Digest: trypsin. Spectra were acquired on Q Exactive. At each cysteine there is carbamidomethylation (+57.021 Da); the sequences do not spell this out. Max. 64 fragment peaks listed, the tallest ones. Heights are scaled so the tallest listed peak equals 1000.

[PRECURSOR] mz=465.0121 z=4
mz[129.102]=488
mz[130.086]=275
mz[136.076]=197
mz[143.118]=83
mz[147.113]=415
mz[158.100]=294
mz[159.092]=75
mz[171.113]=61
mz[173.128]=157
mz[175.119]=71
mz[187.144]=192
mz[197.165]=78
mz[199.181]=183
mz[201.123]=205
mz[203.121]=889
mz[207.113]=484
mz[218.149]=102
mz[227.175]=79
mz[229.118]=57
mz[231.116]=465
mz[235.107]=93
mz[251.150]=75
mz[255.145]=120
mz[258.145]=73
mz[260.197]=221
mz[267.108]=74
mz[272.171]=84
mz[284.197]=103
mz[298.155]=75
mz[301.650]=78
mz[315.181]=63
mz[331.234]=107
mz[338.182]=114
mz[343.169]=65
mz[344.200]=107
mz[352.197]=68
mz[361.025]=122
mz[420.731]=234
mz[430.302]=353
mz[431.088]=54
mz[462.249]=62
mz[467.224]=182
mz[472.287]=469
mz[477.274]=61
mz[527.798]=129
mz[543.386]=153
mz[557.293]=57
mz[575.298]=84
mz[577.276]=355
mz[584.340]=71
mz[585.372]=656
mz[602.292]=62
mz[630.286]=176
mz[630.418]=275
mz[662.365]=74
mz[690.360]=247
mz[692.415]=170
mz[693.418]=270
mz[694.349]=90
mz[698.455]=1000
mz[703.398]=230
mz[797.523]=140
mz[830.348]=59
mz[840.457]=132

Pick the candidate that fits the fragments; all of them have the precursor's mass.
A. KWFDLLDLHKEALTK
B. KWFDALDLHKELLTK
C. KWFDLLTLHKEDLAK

Candidate C: KWFDLLTLHKEDLAK. b and y ions that find a matching peak: 8 for A, 4 for B and 14 for C.

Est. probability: 0.99
Fragment assignments: 129.102 y1-H2O | 130.086 y1-NH3 | 147.113 y1 | 159.092 immonium W | 201.123 y2-NH3 | 218.149 y2 | 298.155 b2-NH3 | 315.181 b2 | 331.234 y3 | 352.197 internal TLH | 420.731 y7^2+ | 462.249 b3 | 477.274 y8^2+ | 527.798 y9^2+ | 557.293 y5-H2O | 575.298 y5 | 577.276 b4 | 584.340 y10^2+ | 662.365 a5 | 690.360 b5 | 703.398 y6 | 840.457 y7